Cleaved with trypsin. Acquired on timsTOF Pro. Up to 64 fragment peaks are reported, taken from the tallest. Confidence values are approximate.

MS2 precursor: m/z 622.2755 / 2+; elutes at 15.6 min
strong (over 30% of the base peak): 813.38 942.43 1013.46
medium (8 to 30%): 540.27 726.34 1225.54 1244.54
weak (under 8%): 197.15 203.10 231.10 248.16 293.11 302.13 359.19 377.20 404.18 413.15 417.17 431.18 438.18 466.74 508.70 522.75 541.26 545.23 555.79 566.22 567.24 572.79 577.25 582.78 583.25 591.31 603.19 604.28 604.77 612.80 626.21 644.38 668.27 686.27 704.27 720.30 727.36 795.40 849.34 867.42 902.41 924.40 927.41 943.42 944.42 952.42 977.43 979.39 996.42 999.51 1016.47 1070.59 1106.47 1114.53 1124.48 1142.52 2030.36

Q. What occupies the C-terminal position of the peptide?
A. Residue: lysine (K).

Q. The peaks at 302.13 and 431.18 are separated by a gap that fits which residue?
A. Spacing 129.05 -> glutamate (E), residue mass 129.04.

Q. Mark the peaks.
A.
m/z 248.16: y2
m/z 377.20: y3
m/z 540.27: y4
m/z 726.34: y5
m/z 813.38: y6
m/z 942.43: y7
m/z 1013.46: y8
m/z 1142.52: y9
m/z 231.10: b2
m/z 302.13: b3
m/z 431.18: b4
m/z 359.19: y3-H2O
m/z 924.40: y7-H2O
m/z 996.42: y8-NH3
m/z 1124.48: y9-H2O
m/z 686.27: b6-H2O
m/z 849.34: b7-H2O
m/z 203.10: a2
m/z 293.11: int(YQ[+0.9840])
m/z 566.22: int(ESWY)

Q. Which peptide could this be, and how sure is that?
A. TEAESWYQ[+0.9840]TK
Match probability: 99%
Also possible: nothing close

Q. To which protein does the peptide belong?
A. Keratin, type II cytoskeletal 5 (KRT5, P13647, Homo sapiens), residues 355 to 364.

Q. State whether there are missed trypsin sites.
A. The peptide contains none.